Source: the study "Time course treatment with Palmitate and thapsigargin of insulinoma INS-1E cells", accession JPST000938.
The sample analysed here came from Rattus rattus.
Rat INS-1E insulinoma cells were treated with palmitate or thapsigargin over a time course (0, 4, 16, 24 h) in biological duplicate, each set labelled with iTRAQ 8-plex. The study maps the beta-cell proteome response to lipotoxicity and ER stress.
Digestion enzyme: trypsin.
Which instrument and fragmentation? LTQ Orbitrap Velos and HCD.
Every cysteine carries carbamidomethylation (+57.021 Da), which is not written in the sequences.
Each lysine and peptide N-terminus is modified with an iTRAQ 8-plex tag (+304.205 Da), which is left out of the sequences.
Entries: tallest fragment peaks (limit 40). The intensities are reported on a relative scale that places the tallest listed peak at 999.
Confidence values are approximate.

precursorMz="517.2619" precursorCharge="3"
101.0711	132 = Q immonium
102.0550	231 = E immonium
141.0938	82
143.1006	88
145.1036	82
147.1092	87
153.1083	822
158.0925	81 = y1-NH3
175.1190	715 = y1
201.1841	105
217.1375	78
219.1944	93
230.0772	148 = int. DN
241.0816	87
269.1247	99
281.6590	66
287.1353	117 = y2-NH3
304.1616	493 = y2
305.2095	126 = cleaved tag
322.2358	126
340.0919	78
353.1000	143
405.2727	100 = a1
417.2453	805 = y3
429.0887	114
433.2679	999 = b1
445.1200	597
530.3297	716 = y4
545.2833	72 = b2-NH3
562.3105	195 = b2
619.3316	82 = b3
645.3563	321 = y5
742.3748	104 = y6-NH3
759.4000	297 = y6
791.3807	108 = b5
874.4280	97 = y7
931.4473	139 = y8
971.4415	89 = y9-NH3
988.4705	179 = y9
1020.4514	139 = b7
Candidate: QEGGDNDLIER - very strong, 99%
Theoretical neutral mass: 1548.7687 Da; Mass error: -3.1 ppm; Explained intensity: 70%; Bonds covered: 10 of 10; Protein match: Adenylosuccinate lyase (Adsl, A6HSY1); Stretches of unproven order: none